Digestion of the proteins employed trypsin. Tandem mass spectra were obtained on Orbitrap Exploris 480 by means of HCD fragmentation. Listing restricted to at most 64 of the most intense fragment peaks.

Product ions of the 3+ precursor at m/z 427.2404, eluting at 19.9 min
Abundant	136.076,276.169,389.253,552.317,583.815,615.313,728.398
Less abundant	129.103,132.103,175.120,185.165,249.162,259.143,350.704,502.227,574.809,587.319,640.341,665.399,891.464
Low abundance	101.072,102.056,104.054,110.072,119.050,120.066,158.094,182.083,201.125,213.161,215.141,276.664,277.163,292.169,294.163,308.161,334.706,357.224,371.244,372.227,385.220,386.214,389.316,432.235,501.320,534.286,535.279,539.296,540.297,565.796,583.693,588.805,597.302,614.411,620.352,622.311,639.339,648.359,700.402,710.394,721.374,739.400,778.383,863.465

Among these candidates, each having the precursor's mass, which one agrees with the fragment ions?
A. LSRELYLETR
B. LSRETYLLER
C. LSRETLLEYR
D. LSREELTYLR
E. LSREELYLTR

Choice E, LSREELYLTR.

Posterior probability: 99%
Marked peaks: y(1)+ (175.12) | y(2)+ (276.17) | y(3)+ (389.25) | y(4)+ (552.32) | y(4)++ (276.66) | y(5)+ (665.40) | y(8)++ (540.30) | y(9)++ (583.82) | b(2)+ (201.13) | b(3)+ (357.22) | b(5)+ (615.31) | b(5)++ (308.16) | b(6)+ (728.40) | b(7)+ (891.46) | y(1)-NH3+ (158.09) | y(2)-NH3+ (259.14) | y(3)-H2O+ (371.24) | y(3)-NH3+ (372.23) | y(9)-H2O++ (574.81) | b(5)-H2O+ (597.30) | b(6)-H2O+ (710.39) | a(5)+ (587.32) | a(6)+ (700.40) | a(7)+ (863.47) | int(LT) (215.14) | int(SREE) (502.23) | Imm-E (102.06) | Imm-Y (136.08)